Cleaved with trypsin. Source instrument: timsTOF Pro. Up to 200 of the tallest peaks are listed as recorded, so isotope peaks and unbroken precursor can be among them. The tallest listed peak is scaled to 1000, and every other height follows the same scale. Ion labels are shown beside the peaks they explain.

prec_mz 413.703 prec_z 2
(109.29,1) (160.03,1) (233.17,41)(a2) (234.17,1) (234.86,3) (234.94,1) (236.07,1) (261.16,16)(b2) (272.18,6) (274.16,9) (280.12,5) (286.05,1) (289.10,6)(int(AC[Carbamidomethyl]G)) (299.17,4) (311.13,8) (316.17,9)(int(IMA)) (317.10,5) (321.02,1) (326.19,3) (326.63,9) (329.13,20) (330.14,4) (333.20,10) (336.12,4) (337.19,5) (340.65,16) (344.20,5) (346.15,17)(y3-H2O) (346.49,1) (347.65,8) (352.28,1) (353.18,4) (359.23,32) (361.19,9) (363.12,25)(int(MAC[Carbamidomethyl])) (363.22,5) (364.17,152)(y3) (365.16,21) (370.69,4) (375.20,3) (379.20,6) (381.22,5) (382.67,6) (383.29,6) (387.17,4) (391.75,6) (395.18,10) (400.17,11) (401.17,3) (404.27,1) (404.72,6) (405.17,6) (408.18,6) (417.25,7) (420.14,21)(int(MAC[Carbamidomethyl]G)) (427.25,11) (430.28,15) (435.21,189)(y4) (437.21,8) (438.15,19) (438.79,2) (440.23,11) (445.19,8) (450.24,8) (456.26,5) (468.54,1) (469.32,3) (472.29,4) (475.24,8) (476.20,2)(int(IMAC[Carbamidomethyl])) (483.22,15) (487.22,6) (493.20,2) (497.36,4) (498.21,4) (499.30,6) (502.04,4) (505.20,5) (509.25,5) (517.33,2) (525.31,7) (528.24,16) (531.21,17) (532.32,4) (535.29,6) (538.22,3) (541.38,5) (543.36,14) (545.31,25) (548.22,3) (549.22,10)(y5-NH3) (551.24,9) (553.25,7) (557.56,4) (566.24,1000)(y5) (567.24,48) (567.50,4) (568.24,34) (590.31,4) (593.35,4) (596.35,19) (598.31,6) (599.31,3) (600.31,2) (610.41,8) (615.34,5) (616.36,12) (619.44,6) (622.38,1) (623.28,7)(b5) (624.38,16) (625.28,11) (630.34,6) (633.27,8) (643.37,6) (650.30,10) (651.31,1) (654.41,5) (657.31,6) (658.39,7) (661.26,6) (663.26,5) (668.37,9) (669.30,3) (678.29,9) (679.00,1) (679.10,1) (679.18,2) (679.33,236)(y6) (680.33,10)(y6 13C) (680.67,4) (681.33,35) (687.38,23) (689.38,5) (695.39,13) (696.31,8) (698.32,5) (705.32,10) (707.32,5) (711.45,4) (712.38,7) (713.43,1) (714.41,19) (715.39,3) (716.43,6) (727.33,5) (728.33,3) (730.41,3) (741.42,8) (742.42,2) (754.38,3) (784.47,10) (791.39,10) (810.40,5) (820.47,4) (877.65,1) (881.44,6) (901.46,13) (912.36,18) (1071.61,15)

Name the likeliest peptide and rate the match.
FIMAC[Carbamidomethyl]GK (99%)

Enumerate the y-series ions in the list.
y3, y4, y5 and y6.

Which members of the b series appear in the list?
b2 and b5.

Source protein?
Rab GDP dissociation inhibitor (AM587_10009401, W2G5Z9), residues 98 to 104 (other genes whose proteins hold it: 1).

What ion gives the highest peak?
For m/z 566.24, the assignment is y5: the last 5 residues (MACGK), charge 1+.